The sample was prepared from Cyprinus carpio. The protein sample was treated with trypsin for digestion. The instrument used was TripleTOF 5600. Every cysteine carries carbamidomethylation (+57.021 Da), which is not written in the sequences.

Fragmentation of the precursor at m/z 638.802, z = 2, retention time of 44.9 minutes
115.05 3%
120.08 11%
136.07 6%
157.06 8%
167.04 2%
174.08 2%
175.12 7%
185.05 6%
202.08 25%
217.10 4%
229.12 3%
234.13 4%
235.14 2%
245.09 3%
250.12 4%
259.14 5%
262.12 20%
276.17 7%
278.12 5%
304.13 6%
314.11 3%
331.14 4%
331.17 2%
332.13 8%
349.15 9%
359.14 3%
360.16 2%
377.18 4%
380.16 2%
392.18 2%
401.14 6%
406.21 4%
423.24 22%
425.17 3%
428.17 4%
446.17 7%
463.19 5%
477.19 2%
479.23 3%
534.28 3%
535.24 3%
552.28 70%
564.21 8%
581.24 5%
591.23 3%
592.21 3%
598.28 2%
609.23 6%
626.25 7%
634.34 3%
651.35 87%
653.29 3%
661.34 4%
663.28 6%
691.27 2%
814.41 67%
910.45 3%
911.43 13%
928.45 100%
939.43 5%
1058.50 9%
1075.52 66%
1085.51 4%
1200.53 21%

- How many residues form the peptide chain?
  Residue count: 10.

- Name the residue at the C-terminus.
  Arginine, R.

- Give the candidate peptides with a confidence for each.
  SNFNYVEFTR (near certain)

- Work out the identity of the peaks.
  Imm-F 120.08, Imm-Y 136.07, y1 175.12, b2-NH3 185.05, b2 202.08, internal VE 229.12, y2-NH3 259.14, internal NF 262.12, y2 276.17, b3-H2O 331.14, b3-NH3 332.13, b3 349.15, internal YVE 392.18, y3-NH3 406.21, y3 423.24, b4-NH3 446.17, b4 463.19, y4-NH3 535.24, y4 552.28, b5-NH3 609.23, b5 626.25, y5 651.35, y6 814.41, y7-H2O 910.45, y7-NH3 911.43, y7 928.45, y8-NH3 1058.50, y8 1075.52

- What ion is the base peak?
  At m/z 928.45 the ion is y7, which denotes the last 7 residues (NYVEFTR), charge 1+.

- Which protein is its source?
  Myosin regulatory light chain 2, smooth muscle minor isoform-like (myl12.1, A0A8C2F9F4), residues 161 to 170 (not unique: other genes encoding it, 2).

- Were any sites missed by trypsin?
  No.